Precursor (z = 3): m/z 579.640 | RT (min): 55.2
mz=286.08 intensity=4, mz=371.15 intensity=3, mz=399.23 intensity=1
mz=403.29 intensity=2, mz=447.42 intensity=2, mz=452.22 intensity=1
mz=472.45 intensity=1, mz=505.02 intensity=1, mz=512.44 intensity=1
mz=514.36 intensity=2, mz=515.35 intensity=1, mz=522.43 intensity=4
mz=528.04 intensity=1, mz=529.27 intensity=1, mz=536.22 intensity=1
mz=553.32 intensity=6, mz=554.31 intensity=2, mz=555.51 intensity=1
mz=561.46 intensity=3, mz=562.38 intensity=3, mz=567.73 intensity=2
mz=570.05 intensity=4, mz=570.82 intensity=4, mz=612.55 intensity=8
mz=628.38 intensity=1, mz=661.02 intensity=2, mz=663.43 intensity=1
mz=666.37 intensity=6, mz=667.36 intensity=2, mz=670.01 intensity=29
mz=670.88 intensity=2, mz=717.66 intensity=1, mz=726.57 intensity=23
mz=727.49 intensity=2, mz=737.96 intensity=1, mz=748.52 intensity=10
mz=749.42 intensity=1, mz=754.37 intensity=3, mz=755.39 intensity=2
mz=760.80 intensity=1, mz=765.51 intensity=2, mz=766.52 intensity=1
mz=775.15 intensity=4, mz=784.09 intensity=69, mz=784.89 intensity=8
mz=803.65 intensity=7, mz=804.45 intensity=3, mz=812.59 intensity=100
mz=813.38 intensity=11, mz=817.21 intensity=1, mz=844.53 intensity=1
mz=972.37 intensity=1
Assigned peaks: b3 (286.08), b5 (514.36), y5 (553.32), y5+i (554.31), y11^2 (612.55), y12-18^2 (661.02), y6 (666.37), y6+i (667.36), y12^2 (670.01), y13^2 (726.57), y7-17 (748.52), y7-17+i (749.42), y14^2 (784.09), y15^2 (812.59)
Best candidate: LGDIDNTDKVLTFGTK
Assignment confidence: 99%
Modifications: none
Formula: C76H125N19O27
Bonds covered: 7 of 15
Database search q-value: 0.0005
Observed mass: 1735.898 Da

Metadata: Enzyme used for proteolysis: trypsin. Fragmentation was carried out by CID, with LTQ Orbitrap Velos as the instrument. Fragment tolerance: 0.5 m/z.